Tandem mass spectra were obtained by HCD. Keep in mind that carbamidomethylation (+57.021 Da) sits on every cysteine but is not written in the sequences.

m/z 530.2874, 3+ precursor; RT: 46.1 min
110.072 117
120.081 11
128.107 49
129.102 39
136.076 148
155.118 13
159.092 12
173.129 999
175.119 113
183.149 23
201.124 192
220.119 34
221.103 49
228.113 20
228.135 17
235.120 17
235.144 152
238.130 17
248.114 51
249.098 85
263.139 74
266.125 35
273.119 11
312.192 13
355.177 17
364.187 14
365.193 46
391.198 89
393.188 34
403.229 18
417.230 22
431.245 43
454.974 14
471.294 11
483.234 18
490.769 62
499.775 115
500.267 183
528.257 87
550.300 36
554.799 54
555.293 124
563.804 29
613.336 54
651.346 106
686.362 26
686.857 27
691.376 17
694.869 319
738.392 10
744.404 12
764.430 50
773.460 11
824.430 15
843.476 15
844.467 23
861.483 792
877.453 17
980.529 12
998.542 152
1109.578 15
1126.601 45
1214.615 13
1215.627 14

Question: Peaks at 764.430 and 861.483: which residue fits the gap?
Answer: A gap of 97.053 fits proline (P), residue mass 97.053.

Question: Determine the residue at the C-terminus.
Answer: R, that is, arginine.

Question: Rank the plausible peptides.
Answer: TVYVQHPITFLDR 0.99

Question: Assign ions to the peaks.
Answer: 110.072 -> immonium H, 120.081 -> immonium F, 136.076 -> immonium Y, 173.129 -> a2, 175.119 -> y1, 201.124 -> b2, 228.135 -> internal VQ, 235.120 -> internal HP, 235.144 -> internal VY-CO, 238.130 -> internal QH-CO, 263.139 -> internal VY, 266.125 -> internal QH, 273.119 -> y2-NH3, 312.192 -> internal PIT, 364.187 -> b3, 365.193 -> internal VQH, 391.198 -> internal YVQ, 403.229 -> y3, 431.245 -> y7++, 490.769 -> y8-H2O++, 499.775 -> y8++, 528.257 -> internal YVQH, 550.300 -> y4, 554.799 -> y9-H2O++, 555.293 -> y9-NH3++, 563.804 -> y9++, 613.336 -> y10++, 651.346 -> y5, 686.362 -> y11-NH3++, 694.869 -> y11++, 744.404 -> y12++, 764.430 -> y6, 843.476 -> y7-H2O, 861.483 -> y7, 980.529 -> y8-H2O, 998.542 -> y8, 1109.578 -> y9-NH3, 1126.601 -> y9

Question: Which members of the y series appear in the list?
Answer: y1, y3, y4, y5, y6, y7, y8, y9, y10, y11 and y12.

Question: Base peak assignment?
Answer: That peak, m/z 173.129, is a2: the first 2 residues (TV), charge 1+, minus CO.

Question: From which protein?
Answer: Lipopolysaccharide-induced tumor necrosis factor-alpha factor (LITAF, Q99732), residues 78 to 90.